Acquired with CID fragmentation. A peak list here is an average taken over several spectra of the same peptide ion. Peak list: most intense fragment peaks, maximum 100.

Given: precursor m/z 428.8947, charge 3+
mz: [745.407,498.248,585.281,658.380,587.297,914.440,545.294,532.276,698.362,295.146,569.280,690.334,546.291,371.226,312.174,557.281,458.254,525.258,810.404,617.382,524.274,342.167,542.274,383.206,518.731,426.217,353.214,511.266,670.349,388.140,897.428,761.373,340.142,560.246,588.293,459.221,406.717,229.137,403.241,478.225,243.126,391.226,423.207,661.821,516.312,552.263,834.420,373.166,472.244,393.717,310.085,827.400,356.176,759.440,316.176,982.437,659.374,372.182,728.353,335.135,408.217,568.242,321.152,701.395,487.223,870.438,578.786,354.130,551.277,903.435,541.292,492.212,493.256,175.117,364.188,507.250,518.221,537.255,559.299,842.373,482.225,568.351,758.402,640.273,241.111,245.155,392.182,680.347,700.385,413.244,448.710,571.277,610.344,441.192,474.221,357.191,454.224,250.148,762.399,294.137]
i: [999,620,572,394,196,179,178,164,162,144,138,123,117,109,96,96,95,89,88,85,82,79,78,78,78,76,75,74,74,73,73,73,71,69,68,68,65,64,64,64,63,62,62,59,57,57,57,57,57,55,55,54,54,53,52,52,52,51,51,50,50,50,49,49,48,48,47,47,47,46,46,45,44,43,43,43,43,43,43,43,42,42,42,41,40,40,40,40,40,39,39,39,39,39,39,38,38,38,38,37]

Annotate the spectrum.
y1 at 175.117 | y2 at 312.174 | y3 at 498.248 | y4 at 585.281 | y5 at 698.362 | y6 at 827.400 | y7 at 914.440 | y9++ at 578.786 | b3 at 371.226 | b4 at 458.254 | b5 at 587.297 | b6 at 700.385 | y2-NH3 at 295.146 | y5-H2O at 680.347 | y7-NH3 at 897.428 | y7-H2O++ at 448.710 | b2-NH3 at 241.111 | b3-H2O at 353.214 | b5-H2O at 569.280 | a5 at 559.299 | precursor-NH3+++ at 423.207 | b5 iso1 at 588.293

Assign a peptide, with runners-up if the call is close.
1. KEISEISWHR | 0.99

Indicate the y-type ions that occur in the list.
y1, y2, y3, y4, y5, y6, y7 and y9.

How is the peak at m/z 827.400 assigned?
The m/z 827.400 peak is y6, meaning the last 6 residues (EISWHR), charge 1+.